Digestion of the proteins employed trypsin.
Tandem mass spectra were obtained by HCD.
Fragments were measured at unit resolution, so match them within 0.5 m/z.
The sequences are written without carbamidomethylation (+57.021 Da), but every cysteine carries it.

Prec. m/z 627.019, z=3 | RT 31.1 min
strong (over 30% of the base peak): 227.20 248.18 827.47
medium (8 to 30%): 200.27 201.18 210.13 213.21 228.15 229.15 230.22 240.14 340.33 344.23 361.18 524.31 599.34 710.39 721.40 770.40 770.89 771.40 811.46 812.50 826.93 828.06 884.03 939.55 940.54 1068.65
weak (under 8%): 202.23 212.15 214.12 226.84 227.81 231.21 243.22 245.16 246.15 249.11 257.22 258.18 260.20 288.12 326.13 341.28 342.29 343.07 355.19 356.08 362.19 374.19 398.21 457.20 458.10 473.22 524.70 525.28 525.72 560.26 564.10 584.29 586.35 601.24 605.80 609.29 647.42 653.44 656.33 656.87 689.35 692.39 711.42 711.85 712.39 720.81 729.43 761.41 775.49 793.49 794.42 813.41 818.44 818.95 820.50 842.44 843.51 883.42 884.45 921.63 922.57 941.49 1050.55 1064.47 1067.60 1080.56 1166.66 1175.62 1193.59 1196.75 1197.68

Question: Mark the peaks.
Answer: 210.13 [b2-NH3]; 227.20 [b2]; 248.18 [y2]; 340.33 [b3]; 344.23 [y3-NH3]; 361.18 [y3]; 362.19 [y3 isotope]; 524.31 [y4]; 653.44 [y5]; 656.33 [y11++]; 692.39 [y6-H2O]; 710.39 [y6]; 711.42 [y6 isotope]; 770.89 [y13++]; 811.46 [y7]; 826.93 [y14++]; 939.55 [y8]; 1067.60 [y9]; 1068.65 [b9]; 1196.75 [y10]; 1197.68 [y10 isotope]

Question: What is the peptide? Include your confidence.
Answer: ILIVEDEKKTGEYLTK (99%)